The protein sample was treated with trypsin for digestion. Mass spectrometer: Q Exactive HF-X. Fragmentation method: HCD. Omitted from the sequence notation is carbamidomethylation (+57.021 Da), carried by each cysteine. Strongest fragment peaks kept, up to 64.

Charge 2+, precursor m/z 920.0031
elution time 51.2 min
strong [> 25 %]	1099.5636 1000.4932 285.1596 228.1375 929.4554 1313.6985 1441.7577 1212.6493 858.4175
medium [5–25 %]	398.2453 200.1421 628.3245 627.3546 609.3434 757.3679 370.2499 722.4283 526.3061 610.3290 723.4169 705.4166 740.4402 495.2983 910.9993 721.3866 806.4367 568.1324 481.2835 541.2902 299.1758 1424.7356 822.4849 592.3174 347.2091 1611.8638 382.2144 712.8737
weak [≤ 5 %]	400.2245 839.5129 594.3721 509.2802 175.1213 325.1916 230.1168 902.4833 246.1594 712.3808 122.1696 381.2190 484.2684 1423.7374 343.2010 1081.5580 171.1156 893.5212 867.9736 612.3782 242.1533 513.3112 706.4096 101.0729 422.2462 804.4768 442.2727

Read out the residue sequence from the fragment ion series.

With a charge of 2+, the precursor at m/z 920.0031 amounts to 1837.992 Da as a neutral molecule.

The y series goes from the C-terminus, and its starting value is water plus a proton (19.018):
y1 175.1213: +156.1035 = R
y2 246.1594: +71.0381 = A
y3 347.2091: +101.0497 = T
y4 484.2684: +137.0593 = H
y5 541.2902: +57.0218 = G
y6 628.3245: +87.0343 = S
y7 757.3679: +129.0434 = E
y8 858.4175: +101.0496 = T
y9 929.4554: +71.0379 = A
y10 1000.4932: +71.0378 = A
y11 1099.5636: +99.0704 = V
y12 1212.6493: +113.0857 = L/I
y13 1313.6985: +101.0492 = T
y14 1441.7577: +128.0592 = Q
y16 1611.8638: +170.1061 = possibly A + V, or G + L/I
What is left from the last y ion to MH+: 227.14 = possibly A + R, or L/I + N, or Q + V

Series: b; read from: N-terminus; start: a proton (1.007):
b2 228.1375: +227.1302 = possibly A + R, or L/I + N, or Q + V
b3 285.1596: +57.0221 = G
b4 398.2453: +113.0857 = L/I
b5 526.3061: +128.0608 = Q
b6 627.3546: +101.0485 = T
b7 740.4402: +113.0856 = L/I
b8 839.5129: +99.0727 = V

Result: [227.1302 Da]GLQTLVAATESGHTAR, incomplete where a mass is shown. L is written for L/I.

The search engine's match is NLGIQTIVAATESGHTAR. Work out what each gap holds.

NL accounts for the 227.1302 gap (calc. 227.127).
The whole peptide comes to 1837.965 Da, against 1837.992 measured.

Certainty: very high, 99%
Peak identities:
101.0729  immonium Q
171.1156  internal LG
175.1213  y1+
200.1421  a2+
228.1375  b2+
230.1168  internal QT
242.1533  internal IQ
246.1594  y2+
285.1596  b3+
299.1758  internal GIQ
325.1916  internal IQT-H2O
343.2010  internal IQT
347.2091  y3+
370.2499  a4+
381.2190  b4-NH3+
398.2453  b4+
400.2245  internal GIQT
442.2727  internal QTIV
484.2684  y4+
509.2802  b5-NH3+
526.3061  b5+
541.2902  y5+
609.3434  b6-H2O+
610.3290  b6-NH3+
627.3546  b6+
628.3245  y6+
712.3808  y14-H2O++
712.8737  y14-NH3++
721.3866  y14++
722.4283  b7-H2O+
723.4169  b7-NH3+
740.4402  b7+
757.3679  y7+
806.4367  y16++
822.4849  b8-NH3+
839.5129  b8+
858.4175  y8+
893.5212  b9-NH3+
910.9993  parent-H2O++
929.4554  y9+
1000.4932  y10+
1081.5580  y11-H2O+
1099.5636  y11+
1212.6493  y12+
1313.6985  y13+
1423.7374  y14-H2O+
1424.7356  y14-NH3+
1441.7577  y14+
1611.8638  y16+